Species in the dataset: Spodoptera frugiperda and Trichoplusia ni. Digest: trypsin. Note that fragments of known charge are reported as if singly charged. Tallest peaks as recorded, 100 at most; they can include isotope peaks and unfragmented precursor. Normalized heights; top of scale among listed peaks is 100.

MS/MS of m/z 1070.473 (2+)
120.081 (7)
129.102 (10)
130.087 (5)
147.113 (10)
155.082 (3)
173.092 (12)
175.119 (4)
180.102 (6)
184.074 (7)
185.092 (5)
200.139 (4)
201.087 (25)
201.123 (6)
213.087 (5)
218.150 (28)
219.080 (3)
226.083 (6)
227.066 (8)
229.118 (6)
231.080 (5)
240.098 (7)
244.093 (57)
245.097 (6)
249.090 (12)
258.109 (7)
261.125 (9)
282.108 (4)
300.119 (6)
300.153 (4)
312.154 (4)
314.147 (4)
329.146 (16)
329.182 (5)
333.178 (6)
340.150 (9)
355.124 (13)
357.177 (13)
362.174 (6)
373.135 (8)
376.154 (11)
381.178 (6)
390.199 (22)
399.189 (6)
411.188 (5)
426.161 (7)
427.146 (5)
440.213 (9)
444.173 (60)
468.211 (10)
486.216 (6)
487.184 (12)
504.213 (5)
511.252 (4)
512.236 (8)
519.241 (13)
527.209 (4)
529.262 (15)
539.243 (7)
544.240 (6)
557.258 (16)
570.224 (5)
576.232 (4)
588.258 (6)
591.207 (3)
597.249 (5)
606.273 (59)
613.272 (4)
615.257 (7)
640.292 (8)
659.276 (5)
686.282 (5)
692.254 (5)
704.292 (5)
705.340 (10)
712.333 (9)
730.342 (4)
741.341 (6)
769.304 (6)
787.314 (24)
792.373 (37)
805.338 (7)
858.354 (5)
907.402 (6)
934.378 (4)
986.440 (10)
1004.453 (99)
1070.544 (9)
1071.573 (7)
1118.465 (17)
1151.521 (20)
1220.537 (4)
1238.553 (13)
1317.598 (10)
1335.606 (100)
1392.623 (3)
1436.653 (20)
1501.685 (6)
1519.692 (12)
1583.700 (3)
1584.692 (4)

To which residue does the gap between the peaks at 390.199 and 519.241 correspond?
Difference 129.042, in line with glutamate (E) (residue mass 129.043).

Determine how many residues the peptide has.
A total of 20 residues.

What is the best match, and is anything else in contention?
AEQDIM[Oxidation]TPSFPDSVSEGDAK (0.99)

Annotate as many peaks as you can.
147.113 → y1
218.150 → y2
333.178 → y3
390.199 → y4
519.241 → y5
606.273 → y6
705.340 → y7
792.373 → y8
907.402 → y9
1004.453 → y10
1151.521 → y11
1238.553 → y12
1335.606 → y13
1436.653 → y14
1583.700 → y15
201.087 → b2
329.146 → b3
444.173 → b4
557.258 → b5
704.292 → b6
805.338 → b7
129.102 → y1-H2O
130.087 → y1-NH3
200.139 → y2-H2O
201.123 → y2-NH3
588.258 → y6-H2O
986.440 → y10-H2O
1220.537 → y12-H2O
1317.598 → y13-H2O
1519.692 → y15-CH4SO
426.161 → b4-H2O
427.146 → b4-NH3
539.243 → b5-H2O
640.292 → b6-CH4SO
686.282 → b6-H2O
741.341 → b7-CH4SO
173.092 → a2
529.262 → a5
185.092 → internal PS
213.087 → internal PD
229.118 → internal DI
231.080 → internal M[Oxidation]T-H2O
240.098 → internal EQ-H2O
244.093 → internal QD
249.090 → internal M[Oxidation]T
258.109 → internal EQ
261.125 → internal IM[Oxidation]
282.108 → internal PDS-H2O
300.119 → internal PDS
355.124 → internal EQD-H2O
357.177 → internal QDI
362.174 → internal IM[Oxidation]T
373.135 → internal EQD
376.154 → internal DIM[Oxidation]
399.189 → internal PDSV
486.216 → internal EQDI
504.213 → internal QDIM[Oxidation]
544.240 → internal PSFPD
615.257 → internal PDSVSE
120.081 → F immonium
245.097 → internal QD isotope
1584.692 → y15 isotope

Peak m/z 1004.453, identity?
m/z 1004.453 corresponds to y10, i.e. the last 10 residues (PDSVSEGDAK), charge 1+.

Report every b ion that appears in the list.
b2, b3, b4, b5, b6 and b7.

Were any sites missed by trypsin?
None were missed.